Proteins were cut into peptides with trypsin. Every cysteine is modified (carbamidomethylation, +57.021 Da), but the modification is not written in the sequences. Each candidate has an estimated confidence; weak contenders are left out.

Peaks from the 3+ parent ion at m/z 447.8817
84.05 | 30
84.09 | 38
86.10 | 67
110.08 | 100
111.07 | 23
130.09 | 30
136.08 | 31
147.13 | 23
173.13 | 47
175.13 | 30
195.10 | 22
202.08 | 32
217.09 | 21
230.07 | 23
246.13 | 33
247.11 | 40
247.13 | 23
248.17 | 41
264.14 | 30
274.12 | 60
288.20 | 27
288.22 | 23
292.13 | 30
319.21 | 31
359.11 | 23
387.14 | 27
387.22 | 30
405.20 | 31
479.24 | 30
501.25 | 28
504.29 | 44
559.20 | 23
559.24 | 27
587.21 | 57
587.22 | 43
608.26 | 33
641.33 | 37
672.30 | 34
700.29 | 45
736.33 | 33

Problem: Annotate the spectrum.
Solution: 248.17 (y2 +TK) | 319.21 (y3 +A) | 479.24 (y4 +C) | 608.26 (y5 +E) | 292.13 (b2 +QY) | 405.20 (b3 +L) | 130.09 (y1-NH3) | 274.12 (b2-H2O) | 387.22 (b3-H2O) | 501.25 (b4-H2O) | 264.14 (a2)

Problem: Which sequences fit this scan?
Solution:
1. QYLNTNECATK (0.99)

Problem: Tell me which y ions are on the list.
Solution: y2, y3, y4 and y5.

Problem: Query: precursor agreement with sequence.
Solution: The calculated m/z equals 447.8750; accordingly, the error equals +15.0 ppm.

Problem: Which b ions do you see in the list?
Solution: b2 and b3.